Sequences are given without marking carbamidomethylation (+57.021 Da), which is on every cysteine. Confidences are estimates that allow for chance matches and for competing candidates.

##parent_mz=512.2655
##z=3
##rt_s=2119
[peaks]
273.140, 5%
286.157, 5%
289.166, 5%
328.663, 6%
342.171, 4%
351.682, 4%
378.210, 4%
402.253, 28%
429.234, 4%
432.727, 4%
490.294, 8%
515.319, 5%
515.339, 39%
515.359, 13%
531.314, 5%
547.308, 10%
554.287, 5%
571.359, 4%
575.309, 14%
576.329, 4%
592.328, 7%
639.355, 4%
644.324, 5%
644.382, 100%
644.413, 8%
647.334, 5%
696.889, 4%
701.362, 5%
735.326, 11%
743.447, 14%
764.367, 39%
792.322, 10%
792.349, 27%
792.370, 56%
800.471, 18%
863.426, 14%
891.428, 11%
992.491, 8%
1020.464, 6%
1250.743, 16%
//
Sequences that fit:
#1 VRDFGCGVELINR, firm, 99%
Calculated monoisotopic mass: 1533.7722 Da
Matched intensity: 55%
Backbone bonds with an ion: 7 of 12
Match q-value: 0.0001
Observed mass: 1533.775 Da
Stretches of unproven order: V1-G5, N12-R13
Fragment matches: 289.166 -> y2; 402.253 -> y3; 515.339 -> y4; 547.308 -> a5; 575.309 -> b5; 644.382 -> y5; 735.326 -> b6; 743.447 -> y6; 792.349 -> b7; 800.471 -> y7; 863.426 -> a8; 891.428 -> b8; 1020.464 -> b9

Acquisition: Species sampled: Arabidopsis thaliana. Conditions of this sample: material: seedlings; time: 10 days; extract: anti-GFP immunoprecipitation. For digestion, trypsin was used. The peptide ions were fragmented by CID; the mass spectrometer was timsTOF Pro.